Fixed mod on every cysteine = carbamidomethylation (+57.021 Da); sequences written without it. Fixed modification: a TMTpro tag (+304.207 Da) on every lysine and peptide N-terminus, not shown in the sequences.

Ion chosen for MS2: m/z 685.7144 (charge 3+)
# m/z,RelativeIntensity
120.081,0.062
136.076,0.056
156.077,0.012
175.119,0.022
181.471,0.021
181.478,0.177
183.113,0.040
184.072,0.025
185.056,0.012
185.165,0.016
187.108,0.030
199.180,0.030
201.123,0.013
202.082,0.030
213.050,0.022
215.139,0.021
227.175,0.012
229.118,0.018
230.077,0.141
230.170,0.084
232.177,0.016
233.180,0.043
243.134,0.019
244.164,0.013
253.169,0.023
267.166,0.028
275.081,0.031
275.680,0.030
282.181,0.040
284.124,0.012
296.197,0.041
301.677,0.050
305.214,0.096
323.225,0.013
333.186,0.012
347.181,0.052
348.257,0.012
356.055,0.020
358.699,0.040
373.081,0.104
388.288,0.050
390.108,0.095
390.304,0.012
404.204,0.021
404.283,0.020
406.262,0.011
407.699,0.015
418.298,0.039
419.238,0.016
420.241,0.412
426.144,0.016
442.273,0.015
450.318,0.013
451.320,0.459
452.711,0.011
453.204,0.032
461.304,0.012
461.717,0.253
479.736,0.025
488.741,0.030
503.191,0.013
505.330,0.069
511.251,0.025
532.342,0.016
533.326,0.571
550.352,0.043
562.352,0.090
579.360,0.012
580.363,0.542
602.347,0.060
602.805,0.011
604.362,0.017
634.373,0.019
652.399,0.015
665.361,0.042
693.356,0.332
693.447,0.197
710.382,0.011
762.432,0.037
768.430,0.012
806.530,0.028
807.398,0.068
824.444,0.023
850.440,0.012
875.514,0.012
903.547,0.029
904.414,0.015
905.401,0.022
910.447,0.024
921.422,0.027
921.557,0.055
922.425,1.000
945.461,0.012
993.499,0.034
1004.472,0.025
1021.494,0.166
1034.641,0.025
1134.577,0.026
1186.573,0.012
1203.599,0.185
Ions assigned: y1+ = 451.320, y5+ = 921.557, y6+ = 1034.641, b1+ = 420.241, b2+ = 533.326, b3+ = 693.356, b4+ = 807.398, b5+ = 922.425, b6+ = 1021.494, b7+ = 1134.577, y5-H2O+ = 903.547, b5-H2O+ = 904.414, b5-NH3+ = 905.401, b6-NH3+ = 1004.472, a2+ = 505.330, a3+ = 665.361, a6+ = 993.499, LL-CO internal = 199.180, LD-CO internal = 201.123, ND-CO internal = 202.082, LE-CO internal = 215.139, LL internal = 227.175, LD internal = 229.118, ND internal = 230.077, LE internal = 243.134, CN internal = 275.081, CND internal = 390.108, ICND internal = 503.191, whole tag = 305.214
Proposed sequence: DICNDVLELLDK (firm)
Mods: only the fixed ones
Molecular formula: C77[13C]14H153N17[15N]4O29S
Mass error: -0.1 ppm
Cleavages seen: 8 of 11
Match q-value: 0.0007
Termini: one end was not made by the enzyme

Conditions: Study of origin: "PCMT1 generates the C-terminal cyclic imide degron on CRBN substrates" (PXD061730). Species listed for the study: Homo sapiens and Mus musculus. Recorded for this sample: run type: fraction series; material: hippocampus; tmt channels: wild type and Crbn knockout mice (4 each); fraction: 14. Cleaved with trypsin. The measurements used Orbitrap Eclipse as the mass spectrometer and HCD for fragmentation.